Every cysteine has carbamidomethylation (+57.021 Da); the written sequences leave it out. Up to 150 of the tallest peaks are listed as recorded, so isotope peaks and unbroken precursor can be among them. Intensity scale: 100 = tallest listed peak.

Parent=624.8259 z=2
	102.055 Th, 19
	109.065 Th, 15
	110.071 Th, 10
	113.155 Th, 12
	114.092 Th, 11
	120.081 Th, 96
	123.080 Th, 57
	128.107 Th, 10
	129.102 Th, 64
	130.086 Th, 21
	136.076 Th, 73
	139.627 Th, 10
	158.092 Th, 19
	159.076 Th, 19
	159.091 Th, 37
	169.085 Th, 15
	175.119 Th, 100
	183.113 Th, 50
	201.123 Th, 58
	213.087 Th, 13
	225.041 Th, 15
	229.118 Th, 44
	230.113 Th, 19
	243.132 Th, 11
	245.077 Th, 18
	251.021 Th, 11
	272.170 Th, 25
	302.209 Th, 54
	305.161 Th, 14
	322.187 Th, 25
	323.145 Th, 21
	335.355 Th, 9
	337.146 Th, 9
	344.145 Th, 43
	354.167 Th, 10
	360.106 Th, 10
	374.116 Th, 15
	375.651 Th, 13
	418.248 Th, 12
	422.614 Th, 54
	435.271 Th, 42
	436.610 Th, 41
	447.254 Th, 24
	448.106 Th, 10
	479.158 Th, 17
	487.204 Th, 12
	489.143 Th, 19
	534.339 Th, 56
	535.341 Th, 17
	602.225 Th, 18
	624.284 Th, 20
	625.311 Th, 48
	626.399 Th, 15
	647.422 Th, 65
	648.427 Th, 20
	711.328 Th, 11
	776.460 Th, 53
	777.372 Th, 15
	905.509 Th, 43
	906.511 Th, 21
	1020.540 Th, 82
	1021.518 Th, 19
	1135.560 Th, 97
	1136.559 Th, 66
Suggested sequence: IDDEELVLFR (99%)
Cleavages seen: 9 of 9; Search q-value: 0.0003; Protein: Uncharacterized protein (PTTT1_LOCUS29696, A0A8J9S7N3); Protein positions: 78-87; Species: Phaeodactylum tricornutum; Measured neutral mass: 1247.637 Da
Fragment annotation: 102.055: Imm-E; 120.081: Imm-F; 158.092: y1-17; 175.119: y1; 201.123: a2; 229.118: b2; 243.132: internal-EL; 245.077: internal-DE; 305.161: y2-17; 322.187: y2; 344.145: b3; 360.106: internal-DDE; 374.116: internal-DEE; 418.248: y3-17; 435.271: y3; 487.204: internal-DEEL; 489.143: internal-DDEE; 534.339: y4; 535.341: y4 13C; 602.225: b5; 647.422: y5; 648.427: y5 13C; 776.460: y6; 905.509: y7; 906.511: y7 13C; 1020.540: y8; 1135.560: y9; 1136.559: y9 13C

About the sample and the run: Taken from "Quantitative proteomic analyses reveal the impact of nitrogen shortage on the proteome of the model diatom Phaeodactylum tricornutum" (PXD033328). Taxon: Phaeodactylum tricornutum. Recorded for this sample: strain: Pt1 CCMP2561; material: cells; time: 7 days. Digest: trypsin. Setup: Q Exactive HF, HCD.